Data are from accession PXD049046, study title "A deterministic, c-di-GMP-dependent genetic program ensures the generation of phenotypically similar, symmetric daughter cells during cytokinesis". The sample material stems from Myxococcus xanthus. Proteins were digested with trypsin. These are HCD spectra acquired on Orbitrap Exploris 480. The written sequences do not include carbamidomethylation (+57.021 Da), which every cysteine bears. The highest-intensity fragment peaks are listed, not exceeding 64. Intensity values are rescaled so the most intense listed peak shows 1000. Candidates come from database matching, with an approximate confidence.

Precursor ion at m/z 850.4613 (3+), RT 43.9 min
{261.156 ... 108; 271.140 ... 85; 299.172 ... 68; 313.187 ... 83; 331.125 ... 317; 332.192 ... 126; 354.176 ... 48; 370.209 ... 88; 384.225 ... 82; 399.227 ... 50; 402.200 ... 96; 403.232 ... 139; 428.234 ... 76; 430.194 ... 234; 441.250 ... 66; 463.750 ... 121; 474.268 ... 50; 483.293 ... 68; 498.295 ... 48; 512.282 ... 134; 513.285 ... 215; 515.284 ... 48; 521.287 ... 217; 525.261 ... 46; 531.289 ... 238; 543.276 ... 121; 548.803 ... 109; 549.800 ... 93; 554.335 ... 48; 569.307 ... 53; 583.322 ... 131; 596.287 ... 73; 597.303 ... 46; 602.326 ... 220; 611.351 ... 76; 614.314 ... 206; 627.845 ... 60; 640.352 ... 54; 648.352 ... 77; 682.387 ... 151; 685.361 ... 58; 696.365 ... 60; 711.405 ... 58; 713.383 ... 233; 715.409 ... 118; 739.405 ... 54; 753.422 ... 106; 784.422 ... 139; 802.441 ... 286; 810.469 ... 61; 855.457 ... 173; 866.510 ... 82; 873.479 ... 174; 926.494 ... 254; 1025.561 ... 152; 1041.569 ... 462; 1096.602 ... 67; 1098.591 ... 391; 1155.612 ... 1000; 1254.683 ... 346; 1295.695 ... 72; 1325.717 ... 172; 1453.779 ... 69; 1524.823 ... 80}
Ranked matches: {"SQDVLAVAAAVAQAVGGPAASLAGAAANK": "almost certain, 99%"}
Precursor mass error: +0.5 ppm | Matched intensity: 79% | Bond coverage: 24 of 28 | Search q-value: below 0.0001 | Residues the ladder does not order: S1-D3, P18-A19, N28-K29
Assigned peaks:
{261.156 ... 108 y2; 271.140 ... 85 AQA internal; 299.172 ... 68 VAQ internal; 313.187 ... 83 AVAA internal; 331.125 ... 317 b3; 332.192 ... 126 y3; 354.176 ... 48 ?; 370.209 ... 88 AVAQ internal; 384.225 ... 82 ?; 399.227 ... 50 DVLA internal; 402.200 ... 96 a4; 403.232 ... 139 y4; 428.234 ... 76 y10-H2O 2+; 430.194 ... 234 b4; 441.250 ... 66 ?; 463.750 ... 121 ?; 474.268 ... 50 y5; 483.293 ... 68 ?; 498.295 ... 48 ?; 512.282 ... 134 y12-H2O 2+; 513.285 ... 215 ?; 515.284 ... 48 a5; 521.287 ... 217 y12 2+; 525.261 ... 46 ?; 531.289 ... 238 y6; 543.276 ... 121 b5; 548.803 ... 109 ?; 549.800 ... 93 y13 2+; 554.335 ... 48 ?; 569.307 ... 53 y14-H2O 2+; 583.322 ... 131 ?; 596.287 ... 73 ?; 597.303 ... 46 ?; 602.326 ... 220 y7; 611.351 ... 76 ?; 614.314 ... 206 b6; 627.845 ... 60 y15 2+; 640.352 ... 54 ?; 648.352 ... 77 ?; 682.387 ... 151 ?; 685.361 ... 58 ?; 696.365 ... 60 ?; 711.405 ... 58 ?; 713.383 ... 233 b7; 715.409 ... 118 y8; 739.405 ... 54 ?; 753.422 ... 106 ?; 784.422 ... 139 b8; 802.441 ... 286 y9; 810.469 ... 61 ?; 855.457 ... 173 b9; 866.510 ... 82 ?; 873.479 ... 174 y10; 926.494 ... 254 b10; 1025.561 ... 152 b11; 1041.569 ... 462 y12; 1096.602 ... 67 b12; 1098.591 ... 391 y13; 1155.612 ... 1000 y14; 1254.683 ... 346 y15; 1295.695 ... 72 b14; 1325.717 ... 172 y16; 1453.779 ... 69 y17; 1524.823 ... 80 y18}